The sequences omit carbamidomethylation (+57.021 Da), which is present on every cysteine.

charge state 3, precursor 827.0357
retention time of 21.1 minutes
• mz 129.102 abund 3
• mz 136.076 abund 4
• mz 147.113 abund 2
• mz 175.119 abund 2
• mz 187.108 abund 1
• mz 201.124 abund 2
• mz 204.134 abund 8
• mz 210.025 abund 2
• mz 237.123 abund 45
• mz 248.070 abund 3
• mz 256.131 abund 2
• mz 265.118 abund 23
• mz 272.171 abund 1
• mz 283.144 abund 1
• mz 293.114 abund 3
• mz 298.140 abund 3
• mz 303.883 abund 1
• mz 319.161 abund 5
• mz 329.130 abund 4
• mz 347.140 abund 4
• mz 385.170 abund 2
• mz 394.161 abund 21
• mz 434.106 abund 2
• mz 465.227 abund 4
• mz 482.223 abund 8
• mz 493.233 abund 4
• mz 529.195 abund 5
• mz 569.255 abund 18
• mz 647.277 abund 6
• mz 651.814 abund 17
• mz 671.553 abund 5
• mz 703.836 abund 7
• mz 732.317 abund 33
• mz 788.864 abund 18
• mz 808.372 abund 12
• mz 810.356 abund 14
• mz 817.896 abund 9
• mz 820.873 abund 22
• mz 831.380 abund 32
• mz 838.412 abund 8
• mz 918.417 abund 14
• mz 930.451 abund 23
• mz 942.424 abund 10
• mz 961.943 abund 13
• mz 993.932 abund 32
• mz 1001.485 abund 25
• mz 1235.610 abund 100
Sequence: TYEVSCVSM[Oxidation]GNPHAVVYSYDGK (99%)
PTMs: oxidation on M9 | Elemental formula: C107H159N27O37S2 | Calculated monoisotopic mass: 2478.0832 Da | Precursor mass error: +0.8 ppm | Intensity explained: 77% | Cleavages seen: 15 of 21 | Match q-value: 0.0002 | Protein match: diaminopimelate epimerase (PPAR00522_LOCUS17895, A0A7S0VFM3) | Observed mass: 2478.085 Da | Order taken from the database: T1-Y2, S5-V7, S8-M9, G10-N11, P12-H13
Fragment ions: y1-H2O at 129.102, imm. Y at 136.076, y1 at 147.113, y2-NH3 at 187.108, y2 at 204.134, a2 at 237.123, internal SC at 248.070, b2 at 265.118, internal YE at 293.114, y3 at 319.161, internal VSC-H2O at 329.130, internal VSC at 347.140, b3 at 394.161, y4 at 482.223, b4 at 493.233, internal YSYD at 529.195, y5 at 569.255, y13++ at 703.836, y6 at 732.317, y15++ at 820.873, y7 at 831.380, y8 at 930.451, y18-CH4SO++ at 961.943, y18++ at 993.932, y9 at 1001.485, y11 at 1235.610

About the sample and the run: The material is from Polytomella sp. SAG 198.80. Experimental condition: strain: SAG 198.80; material: cells; medium: HBP medium with butyrate (1 gC/L); time: exponential growth phase. Digested with trypsin. Which instrument? Q Exactive HF.